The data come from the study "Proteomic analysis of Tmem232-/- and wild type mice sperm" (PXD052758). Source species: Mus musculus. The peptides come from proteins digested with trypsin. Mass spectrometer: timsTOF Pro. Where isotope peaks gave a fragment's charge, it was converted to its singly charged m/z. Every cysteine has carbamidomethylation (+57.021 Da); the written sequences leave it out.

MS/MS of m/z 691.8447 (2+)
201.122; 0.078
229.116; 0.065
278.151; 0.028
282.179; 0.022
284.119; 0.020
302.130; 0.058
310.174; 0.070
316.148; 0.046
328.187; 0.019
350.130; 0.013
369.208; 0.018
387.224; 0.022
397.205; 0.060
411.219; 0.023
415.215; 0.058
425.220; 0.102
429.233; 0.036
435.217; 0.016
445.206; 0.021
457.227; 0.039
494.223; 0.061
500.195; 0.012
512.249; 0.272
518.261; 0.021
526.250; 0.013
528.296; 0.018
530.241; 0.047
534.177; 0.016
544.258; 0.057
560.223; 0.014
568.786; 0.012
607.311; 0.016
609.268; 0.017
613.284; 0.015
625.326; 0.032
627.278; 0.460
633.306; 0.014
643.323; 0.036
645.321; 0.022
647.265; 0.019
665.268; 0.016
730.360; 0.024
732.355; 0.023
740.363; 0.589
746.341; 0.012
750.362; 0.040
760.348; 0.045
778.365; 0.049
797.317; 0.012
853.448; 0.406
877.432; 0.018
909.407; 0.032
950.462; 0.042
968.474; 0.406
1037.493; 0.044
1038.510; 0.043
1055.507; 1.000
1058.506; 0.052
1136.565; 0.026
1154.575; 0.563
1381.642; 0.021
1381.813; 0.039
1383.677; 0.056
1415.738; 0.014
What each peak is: y2 = 278.151, y3 = 425.220, y4 = 512.249, y5 = 627.278, y6 = 740.363, y7 = 853.448, y8 = 968.474, y9 = 1055.507, y10 = 1154.575, b2 = 229.116, b3 = 328.187, b4 = 415.215, b5 = 530.241, b6 = 643.323, y5-H2O = 609.268, y8-H2O = 950.462, y9-H2O = 1037.493, y10-H2O = 1136.565, y10-H2O^2 = 568.786, b3-H2O = 310.174, b4-H2O = 397.205, b6-H2O = 625.326, a2 = 201.122, a4 = 387.224, int SDL = 316.148, int SDLI = 429.233, int DLID = 457.227
Sequence: EVVSDLIDSFMK (99%)
Modified residues: none
Molecular formula: C61H99N13O21S
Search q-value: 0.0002
Protein: A-kinase anchor protein 3 (Akap3, O88987)
Residues: 330-341